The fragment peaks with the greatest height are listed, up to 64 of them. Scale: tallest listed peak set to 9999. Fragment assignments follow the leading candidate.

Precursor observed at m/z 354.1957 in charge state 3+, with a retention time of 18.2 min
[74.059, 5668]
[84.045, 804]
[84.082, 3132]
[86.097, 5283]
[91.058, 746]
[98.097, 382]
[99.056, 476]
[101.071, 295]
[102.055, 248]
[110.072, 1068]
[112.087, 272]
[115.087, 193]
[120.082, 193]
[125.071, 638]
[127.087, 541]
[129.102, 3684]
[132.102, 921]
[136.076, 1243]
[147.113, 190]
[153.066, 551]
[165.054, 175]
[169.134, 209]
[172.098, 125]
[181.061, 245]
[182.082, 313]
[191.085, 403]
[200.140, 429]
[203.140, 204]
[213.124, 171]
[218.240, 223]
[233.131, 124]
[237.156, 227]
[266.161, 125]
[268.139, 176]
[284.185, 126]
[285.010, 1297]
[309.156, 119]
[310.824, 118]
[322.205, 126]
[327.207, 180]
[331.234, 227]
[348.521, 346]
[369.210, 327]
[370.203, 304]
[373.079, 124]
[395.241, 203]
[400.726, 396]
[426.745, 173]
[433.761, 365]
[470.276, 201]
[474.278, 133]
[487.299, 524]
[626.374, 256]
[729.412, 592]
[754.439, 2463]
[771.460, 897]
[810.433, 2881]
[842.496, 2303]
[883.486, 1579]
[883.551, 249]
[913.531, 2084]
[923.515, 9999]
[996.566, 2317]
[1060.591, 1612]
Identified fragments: {"y1 +L": 132.102, "y2 +A": 203.140, "y4 +QR": 487.299, "y5(2+) +R": 322.205, "y6 +Q": 771.460, "y7 +A": 842.496, "y8 +A": 913.531, "y4-NH3": 470.276, "y5-NH3": 626.374, "y6-NH3": 754.439, "a2": 191.085, "precursor-NH3(3+)": 348.521, "Imm-Q-NH3": 84.045, "Imm-L/I": 86.097, "Imm-Q": 101.071, "Imm-R-NH3": 112.087}
Top hit: M[Oxidation]AAQRQRAL - 0.99
Modified residues: oxidation on M1
Calculated mass: 1059.5607 Da
Error: +4.3 ppm
Share of listed intensity explained: 28%
Cleavages seen: 7 of 8
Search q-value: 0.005
Neutral mass: 1059.565 Da
Order taken from the database: Q6-R7

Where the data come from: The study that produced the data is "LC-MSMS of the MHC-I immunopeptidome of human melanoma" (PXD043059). Organism of origin: Homo sapiens. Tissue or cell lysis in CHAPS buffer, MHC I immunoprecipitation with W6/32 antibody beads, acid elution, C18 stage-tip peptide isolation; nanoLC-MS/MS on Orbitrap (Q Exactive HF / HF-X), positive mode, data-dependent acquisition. The sample: extract: MHC class I immunoprecipitated peptides. Keep in mind that nobody digested this sample with a protease before measuring it.